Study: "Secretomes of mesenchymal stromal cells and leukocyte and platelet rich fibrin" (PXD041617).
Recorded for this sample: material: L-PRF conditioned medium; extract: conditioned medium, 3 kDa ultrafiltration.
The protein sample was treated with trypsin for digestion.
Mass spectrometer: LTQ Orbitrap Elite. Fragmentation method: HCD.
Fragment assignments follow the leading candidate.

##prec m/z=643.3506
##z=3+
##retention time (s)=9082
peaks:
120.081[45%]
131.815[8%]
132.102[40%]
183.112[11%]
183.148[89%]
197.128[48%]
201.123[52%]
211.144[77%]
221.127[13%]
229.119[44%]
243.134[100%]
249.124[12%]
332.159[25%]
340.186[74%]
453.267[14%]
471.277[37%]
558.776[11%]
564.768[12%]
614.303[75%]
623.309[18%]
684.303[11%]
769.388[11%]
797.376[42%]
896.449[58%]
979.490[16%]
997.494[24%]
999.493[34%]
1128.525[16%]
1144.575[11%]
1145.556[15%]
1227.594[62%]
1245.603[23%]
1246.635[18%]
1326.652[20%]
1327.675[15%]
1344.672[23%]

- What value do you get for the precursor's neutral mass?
  1927.030 Da, from (m/z − 1.00728) × 3.

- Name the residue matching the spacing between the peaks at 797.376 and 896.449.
  Spacing 99.073 -> valine (V), residue mass 99.068.

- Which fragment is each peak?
  y1 132.102, y4 471.277, b2 229.119, b7 684.303, b8 797.376, b9 896.449, b10 997.494, b11 1144.575, b12 1245.603, b12 2+ 623.309, b13 1344.672, y2-H2O 243.134, y4-H2O 453.267, b10-H2O 979.490, b12-H2O 1227.594, b12-H2O 2+ 614.303, b13-H2O 1326.652, a2 201.123, a8 769.388, int LP-CO 183.148, int LP 211.144, int TF-CO 221.127, int TF 249.124, int PLE 340.186, imm(F) 120.081

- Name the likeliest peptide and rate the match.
  VEGSSSHLVTFTVLPLEI
Confidence: 0.99